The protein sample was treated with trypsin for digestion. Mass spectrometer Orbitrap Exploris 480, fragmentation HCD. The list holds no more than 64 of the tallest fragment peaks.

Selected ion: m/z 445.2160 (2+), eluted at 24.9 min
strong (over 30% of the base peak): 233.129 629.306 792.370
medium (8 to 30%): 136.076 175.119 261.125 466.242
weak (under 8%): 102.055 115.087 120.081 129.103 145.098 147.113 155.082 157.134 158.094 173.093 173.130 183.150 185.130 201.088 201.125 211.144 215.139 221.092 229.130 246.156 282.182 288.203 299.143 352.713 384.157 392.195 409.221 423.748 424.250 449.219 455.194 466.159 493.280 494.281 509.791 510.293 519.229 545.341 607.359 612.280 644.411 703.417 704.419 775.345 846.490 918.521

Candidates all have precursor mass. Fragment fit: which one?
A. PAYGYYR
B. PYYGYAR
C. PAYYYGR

Candidate B: PYYGYAR.

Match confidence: 0.99
Identified fragments: 629.306 -> y5, 792.370 -> y6, 233.129 -> a2, 466.242 -> y4, 136.076 -> imm. Y, 261.125 -> b2, 175.119 -> y1, 229.130 -> y2-17, 612.280 -> y5-17, 384.157 -> YYG internal, 409.221 -> y3, 392.195 -> y3-17, 449.219 -> y4-17, 775.345 -> y6-17, 158.094 -> y1-17, 455.194 -> YGYA internal, 246.156 -> y2, 221.092 -> YG internal